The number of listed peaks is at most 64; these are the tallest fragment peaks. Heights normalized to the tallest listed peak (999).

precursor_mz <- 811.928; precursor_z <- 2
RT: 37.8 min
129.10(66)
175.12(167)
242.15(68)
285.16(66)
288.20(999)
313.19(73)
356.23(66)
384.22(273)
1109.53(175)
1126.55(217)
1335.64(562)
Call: AAVAAIPDEERPDLR, probable, 90%
Molecular formula: C69H115N21O24 | Calculated mass: 1621.8424 Da | Neutral mass: 1621.841 Da
Assigned peaks:
175.12,y(1) +R
288.20,y(2) +L
1126.55,y(9)
242.15,b(3) +AAV
313.19,b(4) +A
384.22,b(5) +A
1335.64,b(13)
1109.53,y(9)-NH3
356.23,a(5)

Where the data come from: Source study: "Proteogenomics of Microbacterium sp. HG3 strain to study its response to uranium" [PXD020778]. Organism of origin: Microbacterium sp. Digestion: trypsin. The data come from Q Exactive HF.